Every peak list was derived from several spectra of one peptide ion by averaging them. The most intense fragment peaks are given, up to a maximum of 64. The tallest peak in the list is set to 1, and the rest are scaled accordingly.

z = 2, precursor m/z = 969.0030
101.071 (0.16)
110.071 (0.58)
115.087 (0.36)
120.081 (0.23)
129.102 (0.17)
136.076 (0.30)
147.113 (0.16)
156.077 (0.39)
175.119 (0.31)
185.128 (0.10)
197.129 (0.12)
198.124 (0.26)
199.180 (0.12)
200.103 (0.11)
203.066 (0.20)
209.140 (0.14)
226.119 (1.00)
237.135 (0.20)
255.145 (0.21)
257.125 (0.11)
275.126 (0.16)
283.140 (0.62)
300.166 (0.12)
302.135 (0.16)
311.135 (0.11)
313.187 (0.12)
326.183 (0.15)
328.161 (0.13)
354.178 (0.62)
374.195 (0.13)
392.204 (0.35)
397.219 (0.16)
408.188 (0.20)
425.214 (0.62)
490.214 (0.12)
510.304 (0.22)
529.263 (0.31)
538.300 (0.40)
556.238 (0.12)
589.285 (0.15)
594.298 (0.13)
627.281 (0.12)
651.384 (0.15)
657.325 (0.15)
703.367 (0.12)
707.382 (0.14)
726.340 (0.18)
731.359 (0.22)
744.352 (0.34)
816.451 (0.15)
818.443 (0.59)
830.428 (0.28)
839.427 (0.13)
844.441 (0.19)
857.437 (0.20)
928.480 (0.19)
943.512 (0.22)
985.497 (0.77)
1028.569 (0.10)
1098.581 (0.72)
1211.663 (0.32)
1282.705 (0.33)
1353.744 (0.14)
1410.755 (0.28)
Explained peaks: 985.50 is y10 | 1098.58 is y11 | 283.14 is internal PQG | 354.18 is internal PQGA | 425.21 is internal PQGAA | 818.44 is y17²⁺ | 110.07 is imm(H) | 538.30 is internal PQGAAI | 156.08 is y1 | 392.20 is y3 | 744.35 is y7 | 1282.71 is y13 | 1211.66 is y12 | 529.26 is y4 | 1410.76 is y15 | 255.15 is y2 | 203.07 is b2 | 857.44 is y8 | 237.14 is y2-H2O | 928.48 is y9 | 726.34 is b8 | 101.07 is imm(Q) | 302.14 is b3 | 657.33 is y6 | 1353.74 is y14 | 839.43 is b9 | 328.16 is internal QGAA | 374.20 is y3-H2O | 313.19 is internal GAAI | 257.13 is internal QGA | 200.10 is internal GAA
Peptide: SDVPQGAAILGAISGAHHVH
How sure: 99%
Modifications: none | Formula: C84H133N27O26 | Protein's organism: Escherichia coli | Residues the ladder does not order: S1-D2, P4-Q5, G15-A16

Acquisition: Biological source: Escherichia coli. Peptide fragmentation: HCD.